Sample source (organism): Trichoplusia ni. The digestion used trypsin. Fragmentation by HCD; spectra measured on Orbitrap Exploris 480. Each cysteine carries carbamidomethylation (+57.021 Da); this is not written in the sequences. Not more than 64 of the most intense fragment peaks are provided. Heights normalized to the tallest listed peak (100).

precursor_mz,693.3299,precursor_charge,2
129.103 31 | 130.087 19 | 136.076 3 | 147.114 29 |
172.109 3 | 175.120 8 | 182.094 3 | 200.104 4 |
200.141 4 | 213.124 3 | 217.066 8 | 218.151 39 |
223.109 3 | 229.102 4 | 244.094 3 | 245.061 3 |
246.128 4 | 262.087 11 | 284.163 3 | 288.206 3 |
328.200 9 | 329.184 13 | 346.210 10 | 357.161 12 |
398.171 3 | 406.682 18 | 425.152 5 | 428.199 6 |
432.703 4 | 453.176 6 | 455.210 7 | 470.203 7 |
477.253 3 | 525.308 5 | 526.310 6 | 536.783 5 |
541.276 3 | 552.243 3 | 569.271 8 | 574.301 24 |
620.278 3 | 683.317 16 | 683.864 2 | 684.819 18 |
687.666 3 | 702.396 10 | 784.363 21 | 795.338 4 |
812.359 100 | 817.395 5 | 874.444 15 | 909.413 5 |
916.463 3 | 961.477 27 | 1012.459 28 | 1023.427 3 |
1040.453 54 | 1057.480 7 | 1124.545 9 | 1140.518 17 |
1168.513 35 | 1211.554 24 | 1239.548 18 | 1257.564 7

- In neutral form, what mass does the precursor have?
  The calculation (m/z − 1.00728) × 2 returns 1384.645 Da.

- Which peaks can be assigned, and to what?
  812.36	b7
1040.45	b9
218.15	y2
1168.51	b10
129.10	y1-H2O
147.11	y1
1012.46	a9
574.30	y5
1211.55	a11
784.36	a7
130.09	y1-NH3
406.68	b7++
1239.55	b11
684.82	prec-NH3++
1140.52	a10
683.32	b6
329.18	y3-NH3
357.16	int PMQ
346.21	y3
328.20	y3-H2O
569.27	b5
455.21	b8++
470.20	b4
453.18	b4-NH3
428.20	int PMQA
817.40	y7
909.41	b8
536.78	y9++
200.14	y2-H2O
795.34	b7-NH3
200.10	int QA
229.10	int PM
244.09	int NE
620.28	b11++
172.11	int QA-CO
552.24	b5-NH3
916.46	y8
398.17	b7-NH3++
541.28	a5
477.25	y4
1023.43	b9-NH3

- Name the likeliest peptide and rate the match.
  (pyro)-QSDRVNEPMQAK
Assignment confidence: very high, 99%

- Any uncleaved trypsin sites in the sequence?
  1 skipped, after R4.

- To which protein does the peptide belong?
  ubiquitinyl hydrolase 1 (LOC113501340, A0A7E5WC24), residues 361 to 372.

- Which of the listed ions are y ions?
  y1, y2, y3, y4, y5, y7, y8 and y9.

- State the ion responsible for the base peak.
  The peak at m/z 812.359 is b7: the first 7 residues (QSDRVNE), charge 1+.